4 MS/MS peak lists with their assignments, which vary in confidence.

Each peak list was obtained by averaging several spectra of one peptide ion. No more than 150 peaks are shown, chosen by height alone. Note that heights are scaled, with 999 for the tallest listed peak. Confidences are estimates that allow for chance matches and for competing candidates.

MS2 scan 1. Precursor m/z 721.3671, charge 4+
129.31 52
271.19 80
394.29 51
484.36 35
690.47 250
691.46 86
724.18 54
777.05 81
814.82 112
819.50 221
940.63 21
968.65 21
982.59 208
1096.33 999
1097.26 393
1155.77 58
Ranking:
#1 AAQAAAAHPAVTREEALELYEDMVLGR [probable]
Fragment ions:
271.19: b(3)
484.36: b(6)
690.47: y(6)
691.46: y(6) isotope
777.05: y(20)^3
819.50: y(7)
982.59: y(8)
1096.33: y(19)^2
1155.77: y(20)-18^2

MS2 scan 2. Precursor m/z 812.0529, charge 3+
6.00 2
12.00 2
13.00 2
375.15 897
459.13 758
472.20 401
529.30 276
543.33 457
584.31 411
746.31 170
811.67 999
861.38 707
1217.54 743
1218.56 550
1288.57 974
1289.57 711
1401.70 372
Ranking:
#1 DDM[Oxidation]LLAASEALAEQVTEEHFAK [possible]
Fragment ions:
746.31: b(7)
861.38: y(7)
1217.54: y(10) or b(12)
1288.57: y(11)
1289.57: y(11) isotope
1401.70: y(12)

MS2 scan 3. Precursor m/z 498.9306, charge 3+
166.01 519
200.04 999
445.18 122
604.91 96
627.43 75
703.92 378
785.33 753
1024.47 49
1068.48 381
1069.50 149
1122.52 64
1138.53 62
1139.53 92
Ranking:
#1 AQPLGSRPENGGGVR [probable]
Fragment ions:
166.01: y(3)^2
200.04: b(2)
445.18: y(5)
785.33: y(8)
1068.48: y(11)-17
1069.50: y(11)-17 isotope

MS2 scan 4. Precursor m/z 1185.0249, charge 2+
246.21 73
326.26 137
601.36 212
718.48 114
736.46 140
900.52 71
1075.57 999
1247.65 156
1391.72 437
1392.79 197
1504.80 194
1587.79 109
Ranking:
#1 EDVQFVM[Oxidation]LGSGDPELEDWMR [probable]
Fragment ions:
326.26: b(3)-18
601.36: b(5)-18
718.48: b(6)
736.46: y(5)
1075.57: y(8)
1247.65: y(10)
1391.72: y(12)
1392.79: y(12) isotope
1504.80: y(13)

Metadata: Source organism: Zea mays. The method of fragmentation was HCD. The fragment scans are low resolution (about ±0.5 m/z).